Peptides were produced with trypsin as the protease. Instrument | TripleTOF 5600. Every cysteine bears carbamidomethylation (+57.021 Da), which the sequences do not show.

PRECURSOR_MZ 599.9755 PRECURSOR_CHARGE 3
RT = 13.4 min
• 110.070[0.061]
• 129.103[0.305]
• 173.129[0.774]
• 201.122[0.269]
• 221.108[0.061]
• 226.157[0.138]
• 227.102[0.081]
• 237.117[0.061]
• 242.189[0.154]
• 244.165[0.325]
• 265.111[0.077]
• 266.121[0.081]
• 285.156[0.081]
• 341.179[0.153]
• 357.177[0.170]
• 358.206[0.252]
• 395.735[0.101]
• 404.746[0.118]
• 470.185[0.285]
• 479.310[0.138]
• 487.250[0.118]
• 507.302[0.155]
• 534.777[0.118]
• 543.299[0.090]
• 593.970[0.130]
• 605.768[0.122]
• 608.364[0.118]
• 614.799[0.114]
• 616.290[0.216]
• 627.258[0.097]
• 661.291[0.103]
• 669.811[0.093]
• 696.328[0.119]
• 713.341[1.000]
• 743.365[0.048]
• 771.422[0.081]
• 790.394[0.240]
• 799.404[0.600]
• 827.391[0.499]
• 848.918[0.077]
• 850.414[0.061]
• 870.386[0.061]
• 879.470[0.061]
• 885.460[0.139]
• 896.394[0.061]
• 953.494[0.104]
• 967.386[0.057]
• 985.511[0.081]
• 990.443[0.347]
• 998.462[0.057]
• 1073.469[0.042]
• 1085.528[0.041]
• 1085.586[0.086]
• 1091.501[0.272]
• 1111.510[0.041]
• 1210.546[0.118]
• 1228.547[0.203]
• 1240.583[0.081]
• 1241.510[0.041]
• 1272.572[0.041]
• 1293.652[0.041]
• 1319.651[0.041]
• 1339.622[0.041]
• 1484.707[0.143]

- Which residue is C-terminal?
  Lysine (K)

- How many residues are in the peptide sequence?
  The peptide is 15 residues long.

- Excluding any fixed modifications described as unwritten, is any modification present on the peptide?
  Nope.

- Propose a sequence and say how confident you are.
  TVIKQHTYNPEENPK, 0.99

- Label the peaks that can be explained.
  m/z 110.070: imm H
m/z 129.103: y1-H2O+
m/z 173.129: a2+
m/z 201.122: b2+
m/z 227.102: int. PE
m/z 244.165: y2+
m/z 266.121: int. QH
m/z 341.179: y3-NH3+
m/z 357.177: y6++
m/z 358.206: y3+
m/z 395.735: b7-H2O++
m/z 470.185: int. NPEE
m/z 487.250: y4+
m/z 507.302: int. IKQH
m/z 534.777: b9-NH3++
m/z 543.299: b9++
m/z 593.970: precursor-H2O+++
m/z 605.768: y10-H2O++
m/z 616.290: y5+
m/z 669.811: y11-H2O++
m/z 696.328: y6-NH3+
m/z 713.341: y6+
m/z 790.394: y13-H2O++
m/z 799.404: y13++
m/z 827.391: y7+
m/z 990.443: y8+
m/z 1073.469: y9-H2O+
m/z 1085.586: b9+
m/z 1091.501: y9+
m/z 1210.546: y10-H2O+
m/z 1228.547: y10+
m/z 1293.652: b11-H2O+
m/z 1484.707: y12+